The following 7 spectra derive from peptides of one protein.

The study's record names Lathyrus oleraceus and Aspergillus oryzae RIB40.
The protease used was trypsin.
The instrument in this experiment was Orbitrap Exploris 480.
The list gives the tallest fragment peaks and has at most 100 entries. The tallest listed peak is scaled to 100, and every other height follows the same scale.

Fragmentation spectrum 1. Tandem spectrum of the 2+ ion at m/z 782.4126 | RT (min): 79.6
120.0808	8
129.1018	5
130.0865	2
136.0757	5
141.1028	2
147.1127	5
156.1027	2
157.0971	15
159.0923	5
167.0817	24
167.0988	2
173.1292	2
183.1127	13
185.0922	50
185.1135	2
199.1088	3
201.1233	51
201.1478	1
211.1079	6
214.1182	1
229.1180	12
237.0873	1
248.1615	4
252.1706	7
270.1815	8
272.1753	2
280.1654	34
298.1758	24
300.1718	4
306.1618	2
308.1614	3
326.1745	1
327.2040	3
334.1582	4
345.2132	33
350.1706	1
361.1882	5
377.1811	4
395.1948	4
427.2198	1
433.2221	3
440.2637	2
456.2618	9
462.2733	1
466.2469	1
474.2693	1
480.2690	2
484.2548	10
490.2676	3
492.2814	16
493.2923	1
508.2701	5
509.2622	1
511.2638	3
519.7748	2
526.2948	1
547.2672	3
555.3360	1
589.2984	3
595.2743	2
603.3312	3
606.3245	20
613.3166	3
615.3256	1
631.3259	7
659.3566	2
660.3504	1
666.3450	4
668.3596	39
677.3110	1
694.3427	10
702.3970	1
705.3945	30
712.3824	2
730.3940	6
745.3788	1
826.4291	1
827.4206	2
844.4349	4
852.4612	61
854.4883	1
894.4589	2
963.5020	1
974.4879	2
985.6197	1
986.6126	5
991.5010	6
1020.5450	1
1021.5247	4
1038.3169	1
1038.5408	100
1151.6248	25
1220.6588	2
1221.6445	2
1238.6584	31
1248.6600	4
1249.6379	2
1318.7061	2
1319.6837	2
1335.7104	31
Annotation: 120.0808 (imm F) | 129.1018 (y(1)-H2O) | 130.0865 (y(1)-NH3) | 147.1127 (y(1)) | 157.0971 (int PS-CO) | 159.0923 (imm W) | 167.0817 (int PS-H2O) | 185.0922 (int PS) | 199.1088 (int PT) | 201.1233 (a(2)) | 211.1079 (b(2)-H2O) | 214.1182 (int VN) | 229.1180 (b(2)) | 248.1615 (y(2)) | 272.1753 (int IW-CO) | 298.1758 (a(3)) | 300.1718 (int IW) | 308.1614 (b(3)-H2O) | 326.1745 (b(3)) | 327.2040 (y(3)-H2O) | 345.2132 (y(3)) | 361.1882 (int FVN) | 395.1948 (b(4)-H2O) | 433.2221 (int WFV) | 474.2693 (y(4)-H2O) | 484.2548 (int PSIW) | 492.2814 (y(4)) | 511.2638 (y(8)-NH3²⁺) | 519.7748 (y(8)²⁺) | 547.2672 (int WFVN) | 589.2984 (y(5)-NH3) | 606.3245 (y(5)) | 631.3259 (int PSIWF) | 659.3566 (y(11)-H2O²⁺) | 668.3596 (y(11)²⁺) | 705.3945 (y(6)) | 730.3940 (int PSIWFV) | 852.4612 (y(7)) | 1038.5408 (y(8)) | 1151.6248 (y(9)) | 1238.6584 (y(10)) | 1335.7104 (y(11))
Match: EVPSIWFVNFPTK - almost certain

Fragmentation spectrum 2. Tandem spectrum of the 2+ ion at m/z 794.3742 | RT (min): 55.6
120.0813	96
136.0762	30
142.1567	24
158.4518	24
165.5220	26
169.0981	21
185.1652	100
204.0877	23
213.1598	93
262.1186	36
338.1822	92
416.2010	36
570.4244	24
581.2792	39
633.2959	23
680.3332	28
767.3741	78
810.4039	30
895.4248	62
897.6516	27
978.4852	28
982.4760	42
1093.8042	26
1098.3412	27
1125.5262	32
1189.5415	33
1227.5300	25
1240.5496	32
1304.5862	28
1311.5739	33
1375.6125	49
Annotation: 120.0813 (imm F) | 136.0762 (imm Y) | 185.1652 (a(2)) | 213.1598 (b(2)) | 338.1822 (y(2)) | 581.2792 (y(4)) | 680.3332 (y(5)) | 767.3741 (y(6)) | 895.4248 (y(7)) | 1189.5415 (y(9)) | 1375.6125 (y(11))
Match: VLADFM(ox)QSVQDYR - almost certain

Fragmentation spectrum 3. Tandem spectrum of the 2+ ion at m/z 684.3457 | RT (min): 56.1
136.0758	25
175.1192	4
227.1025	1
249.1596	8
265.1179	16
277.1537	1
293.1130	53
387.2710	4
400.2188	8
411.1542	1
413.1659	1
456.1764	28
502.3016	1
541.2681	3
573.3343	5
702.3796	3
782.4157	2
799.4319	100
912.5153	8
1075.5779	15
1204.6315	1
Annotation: 136.0758 (imm Y) | 175.1192 (y(1)) | 227.1025 (int PE) | 249.1596 (int YI-CO) | 265.1179 (a(2)) | 277.1537 (int YI) | 293.1130 (b(2)) | 387.2710 (y(3)) | 400.2188 (y(7)²⁺) | 413.1659 (int PEAD) | 456.1764 (b(3)) | 502.3016 (y(4)) | 573.3343 (y(5)) | 702.3796 (y(6)) | 799.4319 (y(7)) | 912.5153 (y(8)) | 1075.5779 (y(9)) | 1204.6315 (y(10))
Match: YEYIPEADVIR - almost certain

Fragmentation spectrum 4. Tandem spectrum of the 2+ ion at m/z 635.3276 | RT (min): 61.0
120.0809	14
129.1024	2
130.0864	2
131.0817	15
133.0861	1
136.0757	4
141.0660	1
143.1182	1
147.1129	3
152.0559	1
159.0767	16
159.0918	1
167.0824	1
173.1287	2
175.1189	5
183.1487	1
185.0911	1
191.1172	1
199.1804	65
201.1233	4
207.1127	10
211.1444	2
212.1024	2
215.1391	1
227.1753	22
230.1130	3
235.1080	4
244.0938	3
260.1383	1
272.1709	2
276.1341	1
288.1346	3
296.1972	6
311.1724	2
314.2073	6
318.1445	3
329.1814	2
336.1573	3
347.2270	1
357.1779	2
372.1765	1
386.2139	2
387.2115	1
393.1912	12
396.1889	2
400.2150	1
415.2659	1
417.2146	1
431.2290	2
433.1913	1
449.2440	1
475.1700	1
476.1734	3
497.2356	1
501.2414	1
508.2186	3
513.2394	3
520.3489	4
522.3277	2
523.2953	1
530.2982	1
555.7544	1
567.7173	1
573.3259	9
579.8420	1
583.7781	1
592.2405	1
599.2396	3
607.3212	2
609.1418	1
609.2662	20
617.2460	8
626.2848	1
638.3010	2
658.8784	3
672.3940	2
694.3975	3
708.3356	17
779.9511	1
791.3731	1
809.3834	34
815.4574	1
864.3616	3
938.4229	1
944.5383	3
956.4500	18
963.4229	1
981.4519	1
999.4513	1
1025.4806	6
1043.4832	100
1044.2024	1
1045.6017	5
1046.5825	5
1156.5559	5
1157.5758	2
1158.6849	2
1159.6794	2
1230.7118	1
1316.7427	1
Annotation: 120.0809 (imm F) | 173.1287 (int IS-CO) | 175.1189 (y(1)) | 199.1804 (a(2)) | 201.1233 (int IS) | 207.1127 (int SF-CO) | 227.1753 (b(2)) | 235.1080 (int SF) | 296.1972 (b(3)-H2O) | 314.2073 (b(3)) | 318.1445 (int SFT-H2O) | 336.1573 (int SFT) | 393.1912 (y(3)) | 396.1889 (y(7)-H2O²⁺) | 508.2186 (y(4)) | 513.2394 (y(9)-H2O²⁺) | 592.2405 (y(5)-NH3) | 609.2662 (y(5)) | 708.3356 (y(6)) | 791.3731 (y(7)-H2O) | 809.3834 (y(7)) | 956.4500 (y(8)) | 1025.4806 (y(9)-H2O) | 1043.4832 (y(9)) | 1156.5559 (y(10))
Match: LISFTVTDSMR - almost certain

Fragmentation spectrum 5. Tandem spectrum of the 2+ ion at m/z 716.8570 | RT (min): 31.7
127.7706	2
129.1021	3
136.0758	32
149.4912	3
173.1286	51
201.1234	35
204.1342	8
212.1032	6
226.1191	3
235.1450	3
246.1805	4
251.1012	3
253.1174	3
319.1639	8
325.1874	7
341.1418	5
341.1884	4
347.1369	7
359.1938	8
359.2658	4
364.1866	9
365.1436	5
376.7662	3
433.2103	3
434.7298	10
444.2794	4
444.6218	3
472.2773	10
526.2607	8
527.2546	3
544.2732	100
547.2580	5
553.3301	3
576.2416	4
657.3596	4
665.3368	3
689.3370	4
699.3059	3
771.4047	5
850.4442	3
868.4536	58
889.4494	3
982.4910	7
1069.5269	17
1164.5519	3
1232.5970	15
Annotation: 129.1021 (y(1)-H2O) | 136.0758 (imm Y) | 173.1286 (a(2)) | 201.1234 (b(2)) | 204.1342 (y(2)) | 212.1032 (int NP) | 226.1191 (int PQ) | 251.1012 (int YS) | 319.1639 (y(3)) | 325.1874 (int PNI) | 347.1369 (int YSN-H2O) | 364.1866 (b(3)) | 365.1436 (int YSN) | 433.2103 (b(4)-H2O) | 434.7298 (y(8)²⁺) | 526.2607 (y(5)-H2O) | 544.2732 (y(5)) | 547.2580 (b(5)-H2O) | 657.3596 (y(6)) | 771.4047 (y(7)) | 850.4442 (y(8)-H2O) | 868.4536 (y(8)) | 889.4494 (b(8)) | 982.4910 (y(9)) | 1069.5269 (y(10)) | 1232.5970 (y(11))
Match: TVYSNPNIPQDGK - almost certain

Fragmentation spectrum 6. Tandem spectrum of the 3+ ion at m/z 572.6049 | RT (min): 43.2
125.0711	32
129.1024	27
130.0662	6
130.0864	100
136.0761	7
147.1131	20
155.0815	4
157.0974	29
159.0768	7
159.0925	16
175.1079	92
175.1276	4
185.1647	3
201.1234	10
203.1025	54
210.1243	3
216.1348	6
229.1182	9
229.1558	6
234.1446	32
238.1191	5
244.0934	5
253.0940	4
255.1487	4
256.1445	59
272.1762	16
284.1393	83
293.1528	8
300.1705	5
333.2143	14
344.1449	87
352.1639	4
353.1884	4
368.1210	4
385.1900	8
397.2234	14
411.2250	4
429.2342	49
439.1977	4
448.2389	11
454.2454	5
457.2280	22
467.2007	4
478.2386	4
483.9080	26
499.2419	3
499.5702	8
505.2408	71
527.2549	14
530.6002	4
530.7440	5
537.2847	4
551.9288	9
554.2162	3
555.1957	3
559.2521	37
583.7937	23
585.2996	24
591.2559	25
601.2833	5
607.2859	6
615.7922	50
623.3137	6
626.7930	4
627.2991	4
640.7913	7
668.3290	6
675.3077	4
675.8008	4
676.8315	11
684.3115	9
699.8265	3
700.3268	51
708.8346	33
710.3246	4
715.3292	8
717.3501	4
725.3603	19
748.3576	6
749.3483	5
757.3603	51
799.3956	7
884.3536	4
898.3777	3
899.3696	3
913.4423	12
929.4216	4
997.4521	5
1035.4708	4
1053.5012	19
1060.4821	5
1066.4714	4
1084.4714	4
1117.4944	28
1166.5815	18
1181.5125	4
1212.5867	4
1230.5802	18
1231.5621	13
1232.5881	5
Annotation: 129.1024 (y(1)-H2O) | 130.0864 (y(1)-NH3) | 147.1131 (y(1)) | 159.0925 (imm W) | 175.1079 (a(2)) | 203.1025 (b(2)) | 216.1348 (y(2)-H2O) | 234.1446 (y(2)) | 253.0940 (int DH) | 256.1445 (int PW-CO) | 272.1762 (int WL-CO) | 284.1393 (int PW) | 293.1528 (y(5)²⁺) | 300.1705 (int WL) | 333.2143 (y(3)) | 352.1639 (int VDH) | 368.1210 (int DHD) | 385.1900 (int TPW) | 397.2234 (int PWL) | 439.1977 (int HDVS) | 448.2389 (y(4)) | 454.2454 (int PWLG) | 457.2280 (y(8)²⁺) | 505.2408 (y(13)³⁺) | 527.2549 (y(10)-CH4SO²⁺) | 530.7440 (y(9)²⁺) | 559.2521 (y(10)²⁺) | 583.7937 (y(11)-CH4SO²⁺) | 585.2996 (y(5)) | 601.2833 (int PWLGM(ox)) | 607.2859 (y(11)-NH3²⁺) | 615.7922 (y(11)²⁺) | 676.8315 (y(12)-CH4SO²⁺) | 699.8265 (y(12)-H2O²⁺) | 700.3268 (y(6)) | 708.8346 (y(12)²⁺) | 715.3292 (int PWLGM(ox)N) | 725.3603 (y(13)-CH4SO²⁺) | 748.3576 (y(13)-H2O²⁺) | 757.3603 (y(13)²⁺) | 799.3956 (y(7)) | 913.4423 (y(8)) | 1053.5012 (y(10)-CH4SO) | 1060.4821 (y(9)) | 1117.4944 (y(10)) | 1166.5815 (y(11)-CH4SO) | 1230.5802 (y(11))
Match: TTPWLGM(ox)NVDHDVSK - almost certain

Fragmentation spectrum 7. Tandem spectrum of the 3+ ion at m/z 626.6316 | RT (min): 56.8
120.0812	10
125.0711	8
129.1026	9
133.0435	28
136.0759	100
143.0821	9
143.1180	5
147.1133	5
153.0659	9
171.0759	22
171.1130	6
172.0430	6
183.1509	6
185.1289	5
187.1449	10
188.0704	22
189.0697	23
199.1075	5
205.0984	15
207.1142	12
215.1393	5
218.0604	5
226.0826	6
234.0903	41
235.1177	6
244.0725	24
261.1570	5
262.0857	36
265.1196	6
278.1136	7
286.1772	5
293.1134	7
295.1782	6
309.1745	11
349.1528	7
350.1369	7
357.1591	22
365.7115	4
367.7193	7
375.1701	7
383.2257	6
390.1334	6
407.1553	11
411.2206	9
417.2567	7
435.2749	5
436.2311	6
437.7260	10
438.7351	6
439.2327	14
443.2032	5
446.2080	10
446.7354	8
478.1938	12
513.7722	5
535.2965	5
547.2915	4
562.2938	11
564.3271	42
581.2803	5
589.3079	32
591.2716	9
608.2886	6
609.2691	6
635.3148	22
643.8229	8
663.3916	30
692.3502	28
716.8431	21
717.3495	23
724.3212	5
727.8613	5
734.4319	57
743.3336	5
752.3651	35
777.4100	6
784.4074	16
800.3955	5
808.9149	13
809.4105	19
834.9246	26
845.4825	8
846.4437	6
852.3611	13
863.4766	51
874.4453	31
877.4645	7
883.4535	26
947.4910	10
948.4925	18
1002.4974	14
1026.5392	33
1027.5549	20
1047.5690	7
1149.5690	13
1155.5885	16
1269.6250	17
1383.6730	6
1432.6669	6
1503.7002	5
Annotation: 120.0812 (imm F) | 129.1026 (y(1)-H2O) | 133.0435 (a(1)) | 136.0759 (imm Y) | 143.1180 (int AV-CO) | 147.1133 (y(1)) | 171.1130 (int AV) | 185.1289 (int IA) | 187.1449 (int TI-CO) | 215.1393 (int TI) | 234.0903 (a(2)) | 244.0725 (b(2)-H2O) | 262.0857 (b(2)) | 265.1196 (int EY-CO) | 278.1136 (int YN) | 286.1772 (int TIA) | 293.1134 (int EY) | 349.1528 (int AYN) | 357.1591 (b(3)-H2O) | 367.7193 (y(6)²⁺) | 375.1701 (b(3)) | 407.1553 (int YNE) | 417.2567 (y(3)) | 446.2080 (b(4)) | 478.1938 (int AYNE) | 513.7722 (y(8)²⁺) | 547.2915 (y(4)-NH3) | 564.3271 (y(4)) | 609.2691 (b(5)) | 635.3148 (y(10)²⁺) | 663.3916 (y(5)) | 716.8431 (y(11)²⁺) | 717.3495 (y(11)²⁺ 13C) | 734.4319 (y(6)) | 752.3651 (y(12)²⁺) | 800.3955 (y(13)-NH3²⁺) | 808.9149 (y(13)²⁺) | 809.4105 (y(13)²⁺ 13C) | 846.4437 (y(7)-NH3) | 852.3611 (b(7)) | 863.4766 (y(7)) | 1026.5392 (y(8)) | 1155.5885 (y(9)) | 1269.6250 (y(10)) | 1432.6669 (y(11))
Match: C(cam)TIAYNEYEAVFNRK - almost certain
Probably mixed in: IPTLAPHFGAPSQGPFNK (3+), giving 261.1570 (y(2)) | 874.4453 (y(8)) | 1002.4974 (y(10)) | 1149.5690 (y(11)) | 1383.6730 (y(13))

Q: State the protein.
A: DNA, SC005 (AO090005000386, Q2USK9, Aspergillus oryzae).

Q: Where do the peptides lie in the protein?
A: EVPSIWFVNFPTK (52-64), VLADFMQSVQDYR (72-84), TVYSNPNIPQDGK (94-106), TTPWLGMNVDHDVSK (127-141), YEYIPEADVIR (201-211), LISFTVTDSMR (216-226), CTIAYNEYEAVFNRK (240-254).

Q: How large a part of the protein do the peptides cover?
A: The peptides cover 91 of the 284 residues, i.e. 32%.